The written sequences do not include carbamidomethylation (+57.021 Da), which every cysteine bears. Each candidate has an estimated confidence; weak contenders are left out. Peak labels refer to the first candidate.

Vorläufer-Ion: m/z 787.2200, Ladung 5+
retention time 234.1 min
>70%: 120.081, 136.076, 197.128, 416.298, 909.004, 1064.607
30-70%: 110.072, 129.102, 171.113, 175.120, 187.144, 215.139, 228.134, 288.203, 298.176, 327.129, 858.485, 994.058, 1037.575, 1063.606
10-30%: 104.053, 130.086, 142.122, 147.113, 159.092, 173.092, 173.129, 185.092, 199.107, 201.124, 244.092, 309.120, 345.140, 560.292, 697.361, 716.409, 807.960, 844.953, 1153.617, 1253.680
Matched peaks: 147.113 = y1, 416.298 = y3, 716.409 = y6, 807.960 = y14 2+, 858.485 = y15 2+, 909.004 = y16 2+, 994.058 = y18 2+, 1037.575 = y19 2+, 1153.617 = y21 2+, 1253.680 = y23 2+, 215.139 = b2, 129.102 = y1-H2O, 130.086 = y1-NH3, 197.128 = b2-H2O, 298.176 = b3-H2O, 187.144 = a2, 171.113 = int(GI), 173.129 = int(SL-CO), 199.107 = int(TP), 201.124 = int(SL), 228.134 = int(LN), 104.053 = immonium M, 110.072 = immonium H, 120.081 = immonium F, 136.076 = immonium Y
Top candidate: LTTPTYGDLNHLVSLTMSGITTSLRFPGQLNADLRK as its M+1 isotope
Confidence: 0.70
Other contenders: LTTPTYGDLN(+0.98)HLVSLTMSGITTSLRFPGQLNADLRK - 0.20
Deamidation and a 13C precursor both add about 1 Da.
Observed mass: 3931.064 Da (M+1 peak)

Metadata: Sample source (organism): Homo sapiens. Sample details: material: peripheral blood mononuclear cells; treatment: inflammatory stimulation; extract: cytoplasmic protein fraction; method: Q Exactive, shotgun LC-MS/MS. Protease: trypsin. Frag. method: HCD.